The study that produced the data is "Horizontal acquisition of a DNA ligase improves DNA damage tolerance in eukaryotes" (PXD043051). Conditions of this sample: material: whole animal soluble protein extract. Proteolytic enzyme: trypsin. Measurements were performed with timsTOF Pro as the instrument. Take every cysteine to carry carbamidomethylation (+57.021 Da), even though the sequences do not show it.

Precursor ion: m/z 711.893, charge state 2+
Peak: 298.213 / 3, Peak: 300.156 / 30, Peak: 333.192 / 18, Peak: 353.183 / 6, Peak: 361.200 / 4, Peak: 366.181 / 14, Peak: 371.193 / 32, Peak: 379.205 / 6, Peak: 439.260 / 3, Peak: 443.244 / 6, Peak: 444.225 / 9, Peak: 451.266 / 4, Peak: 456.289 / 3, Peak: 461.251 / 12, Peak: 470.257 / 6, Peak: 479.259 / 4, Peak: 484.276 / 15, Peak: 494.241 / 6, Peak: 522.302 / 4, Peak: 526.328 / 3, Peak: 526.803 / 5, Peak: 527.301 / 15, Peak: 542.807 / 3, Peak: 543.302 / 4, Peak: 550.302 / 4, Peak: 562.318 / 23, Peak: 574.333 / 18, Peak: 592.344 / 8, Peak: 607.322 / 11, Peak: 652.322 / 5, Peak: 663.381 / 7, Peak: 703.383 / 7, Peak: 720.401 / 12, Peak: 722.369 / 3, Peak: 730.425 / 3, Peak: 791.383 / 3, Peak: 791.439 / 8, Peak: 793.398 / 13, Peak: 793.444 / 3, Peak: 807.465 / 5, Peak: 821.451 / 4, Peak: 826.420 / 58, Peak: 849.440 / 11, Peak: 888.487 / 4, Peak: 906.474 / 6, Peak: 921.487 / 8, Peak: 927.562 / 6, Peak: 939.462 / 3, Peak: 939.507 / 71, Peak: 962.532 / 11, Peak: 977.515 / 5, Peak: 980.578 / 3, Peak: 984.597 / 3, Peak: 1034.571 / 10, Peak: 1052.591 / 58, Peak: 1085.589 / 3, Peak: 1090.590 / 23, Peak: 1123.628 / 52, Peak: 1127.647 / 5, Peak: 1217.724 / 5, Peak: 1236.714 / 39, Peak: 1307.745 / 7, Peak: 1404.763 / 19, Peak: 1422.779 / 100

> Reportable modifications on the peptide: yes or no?
No.

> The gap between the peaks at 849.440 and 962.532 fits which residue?
gap=113.092; residue=leucine or isoleucine (L/I); residue mass=113.084

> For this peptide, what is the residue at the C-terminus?
K, lysine.

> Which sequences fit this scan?
1) DALALIDHLQWK, very high

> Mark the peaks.
333.192 is y2; 461.251 is y3; 574.333 is y4; 826.420 is y6; 939.507 is y7; 470.257 is y7^2; 1052.591 is y8; 526.803 is y8^2; 1123.628 is y9; 562.318 is y9^2; 1236.714 is y10; 1307.745 is y11; 300.156 is b3; 371.193 is b4; 484.276 is b5; 849.440 is b8; 962.532 is b9; 1090.590 is b10; 443.244 is y3-H2O; 444.225 is y3-NH3; 921.487 is y7-H2O; 1034.571 is y8-H2O; 353.183 is b4-H2O; 821.451 is a8; 703.383 is precursor-NH3^2; 1422.779 is precursor; 298.213 is int LAL; 366.181 is int IDH; 479.259 is int LIDH